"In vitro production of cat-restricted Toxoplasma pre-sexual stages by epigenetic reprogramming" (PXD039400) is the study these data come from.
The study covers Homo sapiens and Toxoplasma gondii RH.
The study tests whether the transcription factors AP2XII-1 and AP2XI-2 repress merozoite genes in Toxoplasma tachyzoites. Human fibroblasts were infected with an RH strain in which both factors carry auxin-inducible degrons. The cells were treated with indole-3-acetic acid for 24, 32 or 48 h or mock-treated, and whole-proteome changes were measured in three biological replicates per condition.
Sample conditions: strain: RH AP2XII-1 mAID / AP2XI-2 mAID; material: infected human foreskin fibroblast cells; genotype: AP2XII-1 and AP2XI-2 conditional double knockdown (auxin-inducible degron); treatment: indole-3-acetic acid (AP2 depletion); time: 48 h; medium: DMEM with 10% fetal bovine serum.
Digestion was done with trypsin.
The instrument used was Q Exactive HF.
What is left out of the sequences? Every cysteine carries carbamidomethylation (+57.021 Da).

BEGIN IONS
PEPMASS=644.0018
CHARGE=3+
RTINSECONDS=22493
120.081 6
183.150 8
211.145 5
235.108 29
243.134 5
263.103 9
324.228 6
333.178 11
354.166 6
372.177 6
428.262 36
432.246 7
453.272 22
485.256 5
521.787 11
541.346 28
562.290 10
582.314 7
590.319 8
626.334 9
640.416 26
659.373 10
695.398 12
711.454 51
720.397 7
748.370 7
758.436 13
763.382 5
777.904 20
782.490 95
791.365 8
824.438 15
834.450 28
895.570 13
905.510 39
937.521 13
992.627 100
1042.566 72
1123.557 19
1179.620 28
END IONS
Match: DFLDFLHHFVNLVGEK
Confidence: 99%
Modifications: none; Formula: C92H132N22O24; Calculated monoisotopic mass: 1928.9785 Da; Precursor mass error: +2.6 ppm; Matched intensity: 37%; Bonds covered: 10 of 15; Residues the ladder does not order: D1-F2, F5-L6, N11-L12, G14-K16
Identified fragments:
120.08  imm. F
235.11  a2
263.10  b2
333.18  y3
432.25  y4
521.79  y9^2+
590.32  y10^2+
659.37  y6
720.40  y12^2+
758.44  y7
777.90  y13^2+
834.45  y14^2+
905.51  y8
1042.57  y9
1179.62  y10